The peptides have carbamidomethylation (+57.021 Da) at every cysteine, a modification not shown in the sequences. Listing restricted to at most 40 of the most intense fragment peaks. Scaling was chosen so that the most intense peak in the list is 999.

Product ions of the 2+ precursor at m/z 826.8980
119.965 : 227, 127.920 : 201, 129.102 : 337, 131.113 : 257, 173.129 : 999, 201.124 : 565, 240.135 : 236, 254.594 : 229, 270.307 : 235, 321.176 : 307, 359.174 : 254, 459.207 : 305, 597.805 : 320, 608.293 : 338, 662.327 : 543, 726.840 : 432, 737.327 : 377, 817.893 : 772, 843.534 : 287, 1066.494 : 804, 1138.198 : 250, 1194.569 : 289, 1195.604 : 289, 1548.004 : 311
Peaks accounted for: 321.176 y3, 608.293 y6, 737.327 y7, 1066.494 y10, 1194.569 y11, 597.805 y11^2, 662.327 y12^2, 726.840 y13^2, 201.124 b2, 459.207 b4, 129.102 y1-H2O, 173.129 a2, 817.893 prec-H2O^2
Match: SIEEKDTLEGTESSK
Assignment confidence: 99%
Monoisotopic mass: 1651.7788 Da | Intensity explained: 70% | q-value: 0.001 | Protein's organism: Saccharomyces cerevisiae | Measured neutral mass: 1651.781 Da

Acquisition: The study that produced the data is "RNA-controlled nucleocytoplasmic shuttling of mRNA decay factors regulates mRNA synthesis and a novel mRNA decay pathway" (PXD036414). Sample organism: Saccharomyces cerevisiae. Recorded for this sample: treatment: anti-FLAG pull-down (bait Xrn1-FLAG); extract: SDS-PAGE in-gel tryptic digest. Digestion protease: trypsin. Fragment spectra were generated by HCD and measured on Q Exactive.